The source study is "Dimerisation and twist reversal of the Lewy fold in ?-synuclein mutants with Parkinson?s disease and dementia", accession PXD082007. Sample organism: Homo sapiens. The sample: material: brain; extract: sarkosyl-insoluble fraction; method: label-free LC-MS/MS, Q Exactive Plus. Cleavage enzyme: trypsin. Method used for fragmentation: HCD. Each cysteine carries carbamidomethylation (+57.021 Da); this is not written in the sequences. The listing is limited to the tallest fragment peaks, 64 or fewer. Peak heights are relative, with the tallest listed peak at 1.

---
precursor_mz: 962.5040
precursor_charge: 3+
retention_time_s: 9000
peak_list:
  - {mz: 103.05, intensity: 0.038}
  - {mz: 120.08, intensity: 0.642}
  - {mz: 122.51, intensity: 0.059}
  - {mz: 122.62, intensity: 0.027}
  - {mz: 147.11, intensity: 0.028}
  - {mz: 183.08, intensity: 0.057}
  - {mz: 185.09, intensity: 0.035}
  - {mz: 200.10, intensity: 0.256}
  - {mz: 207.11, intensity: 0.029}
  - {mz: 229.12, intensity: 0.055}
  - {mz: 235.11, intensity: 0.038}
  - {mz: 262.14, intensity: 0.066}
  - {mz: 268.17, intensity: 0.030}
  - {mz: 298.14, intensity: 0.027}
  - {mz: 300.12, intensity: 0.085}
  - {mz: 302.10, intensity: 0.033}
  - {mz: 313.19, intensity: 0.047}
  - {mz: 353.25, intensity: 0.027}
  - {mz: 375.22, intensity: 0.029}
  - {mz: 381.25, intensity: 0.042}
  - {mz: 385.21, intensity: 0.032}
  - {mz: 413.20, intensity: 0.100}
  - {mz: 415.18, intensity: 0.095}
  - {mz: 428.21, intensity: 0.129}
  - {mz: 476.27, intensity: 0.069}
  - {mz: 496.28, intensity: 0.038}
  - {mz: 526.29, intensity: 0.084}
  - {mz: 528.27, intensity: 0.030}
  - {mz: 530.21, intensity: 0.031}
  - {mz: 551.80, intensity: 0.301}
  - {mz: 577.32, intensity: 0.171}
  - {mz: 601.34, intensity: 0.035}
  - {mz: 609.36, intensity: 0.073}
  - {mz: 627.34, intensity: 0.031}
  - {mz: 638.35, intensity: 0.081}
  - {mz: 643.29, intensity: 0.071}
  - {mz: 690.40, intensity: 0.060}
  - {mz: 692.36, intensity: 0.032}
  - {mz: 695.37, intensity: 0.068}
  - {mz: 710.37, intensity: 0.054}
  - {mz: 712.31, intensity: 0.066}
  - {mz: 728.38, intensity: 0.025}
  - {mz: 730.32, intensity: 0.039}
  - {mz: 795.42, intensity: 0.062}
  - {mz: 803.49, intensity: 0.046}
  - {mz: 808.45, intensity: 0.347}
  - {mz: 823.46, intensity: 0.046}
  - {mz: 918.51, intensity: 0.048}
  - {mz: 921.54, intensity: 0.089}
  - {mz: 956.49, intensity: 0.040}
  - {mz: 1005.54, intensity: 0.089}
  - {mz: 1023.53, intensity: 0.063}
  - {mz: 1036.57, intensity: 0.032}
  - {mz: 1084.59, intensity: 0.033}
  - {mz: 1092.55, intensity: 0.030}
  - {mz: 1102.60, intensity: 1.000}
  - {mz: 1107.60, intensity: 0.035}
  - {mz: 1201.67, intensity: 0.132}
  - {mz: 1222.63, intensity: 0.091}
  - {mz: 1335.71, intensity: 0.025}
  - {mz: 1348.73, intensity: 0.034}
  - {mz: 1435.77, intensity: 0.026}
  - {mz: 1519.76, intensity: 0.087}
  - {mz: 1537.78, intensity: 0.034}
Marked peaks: 147.11 (y1), 262.14 (y2), 375.22 (y3), 476.27 (y4), 577.32 (y5), 690.40 (y6), 803.49 (y7), 918.51 (y8), 1005.54 (y9), 1102.60 (y10), 551.80 (y10(2+)), 1201.67 (y11), 601.34 (y11(2+)), 1348.73 (y12), 1435.77 (y13), 200.10 (b2), 313.19 (b3), 428.21 (b4), 638.35 (b6), 695.37 (b7), 808.45 (b8), 921.54 (b9), 1036.57 (b10), 1107.60 (b11), 1222.63 (b12), 1335.71 (b13), 1537.78 (b15), 1084.59 (y10-18), 183.08 (b2-17), 1519.76 (b15-18), 956.49 (parent-18(3+)), 185.09 (int(PS)), 207.11 (int(SF-28)), 229.12 (int(LD)), 235.11 (int(SF)), 268.17 (int(PLG)), 300.12 (int(PSD)), 302.10 (int(DAD)), 381.25 (int(PLGI)), 413.20 (int(PSDL)), 415.18 (int(LDAD)), 526.29 (int(PSDLI)), 609.36 (int(PLGILD)), 627.34 (int(PSDLIT)), 120.08 (Imm-F)
Interpretation: AQLDPLGILDADLDSFVPSDLITTIDK
Est. probability: 0.99
Chemical formula: C129H209N29O45 | Calculated mass: 2884.4957 Da | Intensity explained: 86% | Bond coverage: 24 of 26 | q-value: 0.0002 | Source protein: 2-oxoglutarate dehydrogenase-like, mitochondrial (OGDHL, Q9ULD0) | Taxon: Homo sapiens | Neutral mass: 2884.490 Da | Order not fixed by the main ion series: A1-Q2, P5-L6